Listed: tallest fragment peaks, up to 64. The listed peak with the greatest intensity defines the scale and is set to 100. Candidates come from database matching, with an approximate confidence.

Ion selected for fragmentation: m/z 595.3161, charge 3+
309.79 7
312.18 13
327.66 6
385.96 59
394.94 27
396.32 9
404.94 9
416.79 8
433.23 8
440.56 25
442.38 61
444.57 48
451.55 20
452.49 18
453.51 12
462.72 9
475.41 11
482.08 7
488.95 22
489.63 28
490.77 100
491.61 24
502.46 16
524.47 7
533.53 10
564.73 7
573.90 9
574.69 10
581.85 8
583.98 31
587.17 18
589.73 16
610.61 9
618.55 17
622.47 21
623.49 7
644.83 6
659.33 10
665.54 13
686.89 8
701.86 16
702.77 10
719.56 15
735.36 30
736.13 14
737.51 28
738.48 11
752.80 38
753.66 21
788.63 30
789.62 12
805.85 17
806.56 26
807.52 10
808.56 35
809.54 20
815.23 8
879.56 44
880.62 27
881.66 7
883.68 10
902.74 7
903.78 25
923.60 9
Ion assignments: y3 at 475.41, y4 at 622.47, y5 at 737.51, y6 at 808.56, y6^2+ at 404.94, y7 at 879.56, y7^2+ at 440.56, y9^2+ at 533.53, y10^2+ at 583.98, b3 at 618.55, b3^2+ at 309.79, b4 at 719.56, b5 at 806.56, b7^2+ at 488.95, b9^2+ at 581.85, b12^2+ at 805.85, b5-H2O at 788.63, b6-H2O^2+ at 444.57, parent-H2O^3+ at 589.73, y4 iso1 at 623.49, y5 iso1 at 738.48, b5-H2O iso1 at 789.62, b5 iso1 at 807.52, y6 iso1 at 809.54, y7 iso1 at 880.62
Match: [TMTpro]-ALETSVAADFYHR
Chance of being right: 99%
Elemental formula: C74[13C]7H123N19[15N]2O24 | Theoretical neutral mass: 1782.9225 Da | Mass error: +2.2 ppm | Intensity explained: 41% | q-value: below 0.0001 | Taxon: Homo sapiens | Precursor neutral mass: 1782.926 Da

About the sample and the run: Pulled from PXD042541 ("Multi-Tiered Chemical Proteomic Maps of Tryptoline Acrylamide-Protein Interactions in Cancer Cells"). The sample was obtained from Homo sapiens. Recorded for this sample: strain: Ramos; material: cells. enzyme=trypsin. Dissociation method: CID. Fragment tolerance: 0.5 m/z.